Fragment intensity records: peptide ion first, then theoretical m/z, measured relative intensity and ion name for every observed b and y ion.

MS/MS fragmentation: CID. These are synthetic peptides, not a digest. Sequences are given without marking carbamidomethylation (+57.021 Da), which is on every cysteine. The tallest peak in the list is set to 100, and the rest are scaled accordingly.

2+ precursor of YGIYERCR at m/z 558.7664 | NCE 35
175.119,20 = y1;221.092,39 = b2;310.650,5 = y4^2+;334.176,39 = b3;335.150,68 = y2;392.182,39 = y5^2+;448.724,54 = y6^2+;477.235,56 = y7^2+;491.251,100 = y3;497.239,5 = b4;
620.293,17 = y4;626.282,17 = b5;782.383,34 = b6;783.357,39 = y5;942.414,39 = b7;953.462,5 = y7

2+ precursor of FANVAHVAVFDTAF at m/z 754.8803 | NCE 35
237.123,5 = y2;333.156,2 = b3;338.171,6 = y3;432.224,3 = b4;453.198,15 = y4;455.251,2 = b9^2+;503.261,2 = b5;528.785,3 = b10^2+;539.272,1 = y10^2+;586.298,7 = b11^2+;
588.806,2 = y11^2+;600.266,44 = y5;636.822,93 = b12^2+;640.320,12 = b6;645.828,3 = y12^2+;672.341,83 = b13^2+;681.346,4 = y13^2+;699.335,15 = y6;739.389,11 = b7;770.372,2 = y7;
810.426,29 = b8;869.440,2 = y8;909.494,100 = b9;1006.499,4 = y9;1056.562,69 = b10;1077.536,6 = y10;1171.589,19 = b11;1176.605,2 = y11;1272.637,15 = b12;1290.648,1 = y12;
1343.674,3 = b13

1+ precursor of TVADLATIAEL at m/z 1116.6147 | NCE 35
387.187,2 = b4;500.271,5 = b5;546.313,7 = y5;571.309,11 = b6;617.350,5 = y6;672.356,16 = b7;785.440,100 = b8;856.477,48 = b9;916.499,7 = y9;985.520,95 = b10

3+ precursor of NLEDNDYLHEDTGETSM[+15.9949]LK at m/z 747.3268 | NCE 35
228.134,3 = b2;357.177,3 = b3;595.312,3 = y5;632.280,3 = y11^2+;679.778,2 = b11^2+;688.822,3 = y12^2+;701.274,1 = b6;724.355,2 = y6;730.302,5 = b12^2+;770.353,4 = y13^2+;
781.376,3 = y7;823.334,1 = b14^2+;827.867,2 = y14^2+;882.424,2 = y8;884.888,8 = y15^2+;942.402,34 = y16^2+;1006.923,100 = y17^2+

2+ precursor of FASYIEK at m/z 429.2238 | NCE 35
147.113,1 = y1;219.113,33 = b2;276.155,2 = y2;306.145,3 = b3;389.239,2 = y3;552.303,8 = y4;639.335,100 = y5;710.372,14 = y6;711.335,5 = b6

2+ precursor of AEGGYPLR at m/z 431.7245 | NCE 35
175.119,2 = y1;201.087,38 = b2;258.108,5 = b3;315.130,4 = b4;331.685,2 = y6^2+;385.256,31 = y3;396.206,7 = y7^2+;478.193,13 = b5;548.319,9 = y4;605.341,7 = y5;
662.362,100 = y6

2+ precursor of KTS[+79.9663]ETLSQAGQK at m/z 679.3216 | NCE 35
230.150,15 = b2;275.171,2 = y2;332.193,20 = y3;366.206,2 = y7^2+;397.148,4 = b3;403.230,39 = y4;478.210,1 = b8^2+;481.251,2 = y9^2+;513.729,7 = b9^2+;526.191,9 = b4;
531.289,20 = y5;564.750,2 = y10^2+;606.269,9 = b11^2+;615.274,13 = y11^2+;618.321,100 = y6;627.239,11 = b5;731.405,36 = y7;740.323,28 = b6;827.355,7 = b7;832.452,67 = y8;
955.413,11 = b8;961.495,90 = y9;1026.450,14 = b9;1083.472,6 = b10;1128.493,32 = y10;1211.530,18 = b11;1229.541,20 = y11

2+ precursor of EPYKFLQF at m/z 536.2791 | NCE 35
166.086,84 = y1;294.145,100 = y2;390.166,9 = b3;407.229,16 = y3;423.231,11 = y6^2+;453.740,11 = b7^2+;471.758,2 = y7^2+;518.261,91 = b4;554.297,96 = y4;665.329,7 = b5;
682.392,29 = y5;778.413,4 = b6;845.456,7 = y6;906.472,13 = b7

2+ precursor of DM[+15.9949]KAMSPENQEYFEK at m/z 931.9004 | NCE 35
391.165,3 = b3;423.224,6 = y3;462.202,6 = b4;586.287,12 = y4;593.242,10 = b5;680.274,13 = b6;715.330,6 = y5;800.869,28 = y13^2+;843.388,6 = y6;858.848,4 = b14^2+;
874.387,100 = y14^2+;906.370,4 = b8;957.431,12 = y7;1020.412,3 = b9;1086.474,1 = y8;1148.471,3 = b10;1183.527,84 = y9;1270.559,63 = y10;1277.514,7 = b11;1401.599,37 = y11;
1440.577,6 = b12;1472.636,31 = y12;1587.645,4 = b13;1716.688,3 = b14

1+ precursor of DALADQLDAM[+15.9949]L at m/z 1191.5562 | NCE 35
578.285,21 = y5;614.278,21 = b6;706.344,14 = y6;727.362,100 = b7;821.371,29 = y7;892.408,29 = y8;1005.492,36 = y9;1060.462,14 = b10;1076.529,29 = y10

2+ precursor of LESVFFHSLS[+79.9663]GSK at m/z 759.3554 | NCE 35
234.145,2 = y2;243.134,15 = b2;291.166,6 = y3;329.644,4 = y6^2+;330.166,7 = b3;398.173,4 = y7^2+;429.234,13 = b4;430.719,7 = b7^2+;458.165,2 = y4;471.708,12 = y8^2+;
474.235,2 = b8^2+;530.777,4 = b9^2+;545.242,20 = y9^2+;571.249,100 = y5;576.303,10 = b5;594.776,7 = y10^2+;614.276,7 = b10^2+;638.292,59 = y11^2+;642.787,7 = b11^2+;658.281,24 = y6;
686.303,8 = b12^2+;702.813,41 = y12^2+;723.371,27 = b6;795.340,14 = y7;860.430,11 = b7;942.408,18 = y8;947.462,4 = b8;1060.546,1 = b9;1089.476,35 = y9;1188.545,4 = y10;
1227.545,2 = b10;1275.577,7 = y11;1284.566,3 = b11;1371.598,16 = b12

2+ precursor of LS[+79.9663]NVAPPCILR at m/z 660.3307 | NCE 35
378.215,3 = y6^2+;494.201,7 = b4;565.238,10 = b5;755.423,100 = y6;826.460,26 = y7;925.529,1 = y8